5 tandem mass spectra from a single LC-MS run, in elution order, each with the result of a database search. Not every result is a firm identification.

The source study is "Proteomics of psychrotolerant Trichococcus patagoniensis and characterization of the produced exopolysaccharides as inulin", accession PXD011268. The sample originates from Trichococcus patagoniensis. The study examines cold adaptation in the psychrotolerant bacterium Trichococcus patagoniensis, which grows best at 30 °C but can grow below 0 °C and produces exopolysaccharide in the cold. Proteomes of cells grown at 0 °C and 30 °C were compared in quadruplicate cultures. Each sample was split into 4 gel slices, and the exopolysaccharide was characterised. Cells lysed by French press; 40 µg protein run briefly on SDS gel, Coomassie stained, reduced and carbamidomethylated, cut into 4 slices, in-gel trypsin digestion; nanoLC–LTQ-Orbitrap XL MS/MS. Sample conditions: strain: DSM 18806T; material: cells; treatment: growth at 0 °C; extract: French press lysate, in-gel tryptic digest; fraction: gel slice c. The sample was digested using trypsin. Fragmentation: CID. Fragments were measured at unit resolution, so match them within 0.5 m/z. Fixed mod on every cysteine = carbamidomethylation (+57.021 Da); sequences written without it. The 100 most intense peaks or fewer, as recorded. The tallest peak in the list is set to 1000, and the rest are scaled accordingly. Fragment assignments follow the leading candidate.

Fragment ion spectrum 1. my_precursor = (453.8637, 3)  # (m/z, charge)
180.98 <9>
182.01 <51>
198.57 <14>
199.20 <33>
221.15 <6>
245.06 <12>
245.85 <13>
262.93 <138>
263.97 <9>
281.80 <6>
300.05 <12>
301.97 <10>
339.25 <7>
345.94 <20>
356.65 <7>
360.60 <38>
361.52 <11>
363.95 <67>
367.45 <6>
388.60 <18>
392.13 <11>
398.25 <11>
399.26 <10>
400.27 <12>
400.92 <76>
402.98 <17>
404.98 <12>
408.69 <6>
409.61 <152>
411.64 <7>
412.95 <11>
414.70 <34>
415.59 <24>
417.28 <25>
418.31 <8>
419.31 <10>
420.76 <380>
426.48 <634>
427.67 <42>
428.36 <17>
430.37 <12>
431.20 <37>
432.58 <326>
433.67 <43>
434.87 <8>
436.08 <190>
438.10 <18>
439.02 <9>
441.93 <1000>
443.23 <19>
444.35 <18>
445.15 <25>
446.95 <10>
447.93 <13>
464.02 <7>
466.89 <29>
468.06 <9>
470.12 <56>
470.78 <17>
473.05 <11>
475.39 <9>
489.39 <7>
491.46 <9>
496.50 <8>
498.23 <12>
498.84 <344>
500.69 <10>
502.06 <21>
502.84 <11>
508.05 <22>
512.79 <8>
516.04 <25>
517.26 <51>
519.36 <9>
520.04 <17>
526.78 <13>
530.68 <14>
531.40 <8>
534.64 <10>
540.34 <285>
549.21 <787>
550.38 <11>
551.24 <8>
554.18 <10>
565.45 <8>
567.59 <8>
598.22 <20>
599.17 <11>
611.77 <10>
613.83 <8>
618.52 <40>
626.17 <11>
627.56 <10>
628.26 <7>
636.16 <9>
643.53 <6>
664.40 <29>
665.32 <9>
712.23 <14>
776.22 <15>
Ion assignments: y7++ (420.76), y8++ +V (470.12), y9++ +G (498.84), y10++ +T (549.21), b2 +DM(+15.99) (262.93), b3 +T (363.95), b8++ (436.08), y10-H2O++ (540.34), y11-H2O+++ (409.61), b5-H2O (502.06)
Hits:
#1 DM(+15.99)TGVGMM(+31.99)DAKR - 50%
#2 DM(+15.99)TGVGM(+31.99)MDAKR - 35%
The site of the modification is ambiguous.
Observed mass: 1358.569 Da

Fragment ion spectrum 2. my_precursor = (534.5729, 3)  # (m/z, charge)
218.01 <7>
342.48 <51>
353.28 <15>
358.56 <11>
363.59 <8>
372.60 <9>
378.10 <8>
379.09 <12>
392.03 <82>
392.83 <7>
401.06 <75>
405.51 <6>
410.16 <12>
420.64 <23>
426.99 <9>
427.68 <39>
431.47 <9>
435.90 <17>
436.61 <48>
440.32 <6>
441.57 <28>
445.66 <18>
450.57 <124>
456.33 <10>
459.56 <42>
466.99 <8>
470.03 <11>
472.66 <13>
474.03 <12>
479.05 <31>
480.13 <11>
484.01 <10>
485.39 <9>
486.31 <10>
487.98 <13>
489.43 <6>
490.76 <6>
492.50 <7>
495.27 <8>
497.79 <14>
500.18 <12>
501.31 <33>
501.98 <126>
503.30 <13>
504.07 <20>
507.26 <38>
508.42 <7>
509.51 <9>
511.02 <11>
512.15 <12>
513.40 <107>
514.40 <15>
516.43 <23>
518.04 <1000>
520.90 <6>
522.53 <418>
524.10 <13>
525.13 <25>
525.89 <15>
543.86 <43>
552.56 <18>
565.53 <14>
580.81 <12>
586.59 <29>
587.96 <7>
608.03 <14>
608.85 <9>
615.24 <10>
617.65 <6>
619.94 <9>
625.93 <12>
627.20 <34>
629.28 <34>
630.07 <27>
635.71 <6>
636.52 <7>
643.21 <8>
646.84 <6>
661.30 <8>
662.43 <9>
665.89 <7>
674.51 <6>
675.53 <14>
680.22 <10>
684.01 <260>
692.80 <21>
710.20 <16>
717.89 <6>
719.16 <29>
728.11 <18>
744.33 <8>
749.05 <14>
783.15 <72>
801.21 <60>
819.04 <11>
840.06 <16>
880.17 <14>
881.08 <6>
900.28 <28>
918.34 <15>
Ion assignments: y5 (627.20), y6 +G (684.01), y6++ (342.48), y7 +V (783.15), y7++ (392.03), y8++ +G (420.64), b8++ (459.56), b12++ (692.80), b7-H2O (801.21), b7-H2O++ (401.06), b8-H2O (900.28), b8-H2O++ (450.57), b13-H2O++ (719.16)
Hits:
#1 ELRDM(+15.99)TGVGMM(+31.99)DAK - 45%
#2 ELRDM(+15.99)TGVGM(+31.99)MDAK - 40%
The site of the modification is ambiguous.
Observed mass: 1600.697 Da

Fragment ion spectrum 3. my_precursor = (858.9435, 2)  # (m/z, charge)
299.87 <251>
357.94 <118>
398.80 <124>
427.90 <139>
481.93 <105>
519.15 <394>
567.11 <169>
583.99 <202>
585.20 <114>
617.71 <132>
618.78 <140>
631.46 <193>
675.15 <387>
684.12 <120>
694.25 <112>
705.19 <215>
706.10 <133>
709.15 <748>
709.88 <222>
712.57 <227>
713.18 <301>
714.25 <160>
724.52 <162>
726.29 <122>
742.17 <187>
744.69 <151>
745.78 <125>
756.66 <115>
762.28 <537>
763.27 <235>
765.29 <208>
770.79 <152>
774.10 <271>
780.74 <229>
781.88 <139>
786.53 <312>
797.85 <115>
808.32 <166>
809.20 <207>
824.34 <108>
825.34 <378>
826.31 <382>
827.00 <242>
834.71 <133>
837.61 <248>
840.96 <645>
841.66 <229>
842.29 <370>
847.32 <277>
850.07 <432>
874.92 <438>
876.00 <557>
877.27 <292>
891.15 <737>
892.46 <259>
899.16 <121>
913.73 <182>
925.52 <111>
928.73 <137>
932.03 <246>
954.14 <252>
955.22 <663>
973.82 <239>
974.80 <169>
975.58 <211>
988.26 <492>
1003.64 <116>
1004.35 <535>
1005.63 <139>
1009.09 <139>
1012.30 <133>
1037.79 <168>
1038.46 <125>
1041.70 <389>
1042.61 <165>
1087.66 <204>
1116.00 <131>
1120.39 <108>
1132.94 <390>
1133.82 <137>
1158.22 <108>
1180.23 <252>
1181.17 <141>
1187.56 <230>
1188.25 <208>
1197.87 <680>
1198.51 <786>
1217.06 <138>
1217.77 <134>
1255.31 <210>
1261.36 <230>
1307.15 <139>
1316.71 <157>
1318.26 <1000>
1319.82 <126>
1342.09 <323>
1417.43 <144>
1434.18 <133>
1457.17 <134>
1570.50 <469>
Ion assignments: y5 (519.15), y7 +GV (675.15), y8 +S (762.28), y9 +E (891.15), y10 +I (1004.35), y12 +Q(+0.98)Q (1261.36), y13 +G (1318.26), y14 +V (1417.43), y14++ (709.15), b3 +GIE (299.87), b7 (713.18), b8 +I (826.31), b9 +E (955.22), b12 +SGV (1198.51), b13 +G (1255.31), b16 +SDI (1570.50), y3-NH3 (357.94), b6-H2O (567.11), b8-H2O (808.32), b8-NH3 (809.20), parent-H2O++ (850.07), b7 13C (714.25), y8 13C (763.27)
Hits:
#1 GIEVGQ(+0.98)QIESGVGSDIK - 80%
#2 GIEVGQQ(+0.98)IESGVGSDIK - 15%
The site of the modification is ambiguous.
Observed mass: 1715.872 Da

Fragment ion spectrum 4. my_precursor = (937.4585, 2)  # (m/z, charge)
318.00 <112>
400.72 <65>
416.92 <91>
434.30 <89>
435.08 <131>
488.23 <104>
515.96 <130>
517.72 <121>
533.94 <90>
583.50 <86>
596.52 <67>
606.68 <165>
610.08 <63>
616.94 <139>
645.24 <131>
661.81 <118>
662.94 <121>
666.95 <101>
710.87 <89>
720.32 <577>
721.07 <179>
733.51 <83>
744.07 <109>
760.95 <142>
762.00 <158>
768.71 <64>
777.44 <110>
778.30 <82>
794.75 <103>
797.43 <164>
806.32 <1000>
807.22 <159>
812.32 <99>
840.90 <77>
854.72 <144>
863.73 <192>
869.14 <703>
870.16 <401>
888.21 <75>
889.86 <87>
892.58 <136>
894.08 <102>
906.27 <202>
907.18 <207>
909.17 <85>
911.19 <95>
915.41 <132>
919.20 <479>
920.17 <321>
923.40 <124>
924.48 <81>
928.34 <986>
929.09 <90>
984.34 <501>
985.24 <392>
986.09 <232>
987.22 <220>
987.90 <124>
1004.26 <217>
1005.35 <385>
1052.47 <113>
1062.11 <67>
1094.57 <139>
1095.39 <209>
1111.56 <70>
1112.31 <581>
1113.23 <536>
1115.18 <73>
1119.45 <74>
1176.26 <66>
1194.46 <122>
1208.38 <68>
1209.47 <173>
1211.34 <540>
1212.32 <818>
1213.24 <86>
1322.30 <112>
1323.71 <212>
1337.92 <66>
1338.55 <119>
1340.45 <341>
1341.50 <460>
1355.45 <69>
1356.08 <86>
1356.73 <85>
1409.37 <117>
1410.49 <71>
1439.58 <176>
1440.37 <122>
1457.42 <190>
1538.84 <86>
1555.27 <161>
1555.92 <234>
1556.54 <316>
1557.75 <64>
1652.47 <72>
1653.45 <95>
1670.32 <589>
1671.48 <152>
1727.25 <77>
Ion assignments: y3 +NGK (318.00), y7 (812.32), y8 +G (869.14), y9 +D (984.34), y10 +K (1112.31), y11 +V (1211.34), y12 +E (1340.45), y13 +V (1439.58), y13++ (720.32), y15++ +GD (806.32), y16++ +N(+0.98) (863.73), b5 (533.94), b6 +E (662.94), b7 +V (762.00), b9 +KD (1005.35), b10 +G (1062.11), b11 +F (1209.47), b13 +FT (1457.42), b14 +V (1556.54), b15 +N (1670.32), y10-NH3 (1095.39), y11-NH3 (1194.46), y14-H2O++ (768.71), b5-H2O (515.96), b7-H2O (744.07), b15-H2O (1652.47), b15-NH3 (1653.45), b4-H2O or y4 (416.92), b4 or y8++ (435.08), parent-H2O++ (928.34), y8 13C (870.16), y9 13C (985.24), b15 13C (1671.48)
Hits:
#1 FN(+0.98)GDVEVKDGFFTVNGK - 95%
Observed mass: 1872.902 Da

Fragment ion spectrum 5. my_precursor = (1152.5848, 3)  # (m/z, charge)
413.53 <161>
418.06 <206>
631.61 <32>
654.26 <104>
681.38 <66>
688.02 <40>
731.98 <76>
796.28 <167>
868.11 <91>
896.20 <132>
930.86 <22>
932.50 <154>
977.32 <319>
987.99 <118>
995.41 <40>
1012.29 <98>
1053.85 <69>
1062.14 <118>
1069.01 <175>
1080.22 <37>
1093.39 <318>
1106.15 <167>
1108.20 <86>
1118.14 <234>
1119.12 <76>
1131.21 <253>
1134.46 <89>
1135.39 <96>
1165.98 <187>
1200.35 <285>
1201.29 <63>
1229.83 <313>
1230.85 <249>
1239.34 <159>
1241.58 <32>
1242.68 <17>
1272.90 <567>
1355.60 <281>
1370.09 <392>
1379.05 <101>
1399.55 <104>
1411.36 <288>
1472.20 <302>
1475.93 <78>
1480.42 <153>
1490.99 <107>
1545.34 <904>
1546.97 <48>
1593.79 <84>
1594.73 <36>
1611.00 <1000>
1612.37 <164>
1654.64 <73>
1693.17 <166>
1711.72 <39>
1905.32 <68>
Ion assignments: y8 (977.32), y16++ (932.50), y24++ (1379.05), b13++ (731.98), b14++ +E (796.28), b17++ +LGV (930.86), b19++ +EF (1069.01), b24++ (1370.09), b26++ +GF (1472.20), b27++ +F (1545.34), b28++ +M (1611.00), b29++ +S (1654.64), y17-H2O++ (987.99), b6-NH3 (681.38)
Hits:
#1 VLSQRNPAELPWAELGVEFVLECTGFFMSK via the M+1 peak - 99%
Observed mass: 3454.733 Da (M+1 peak)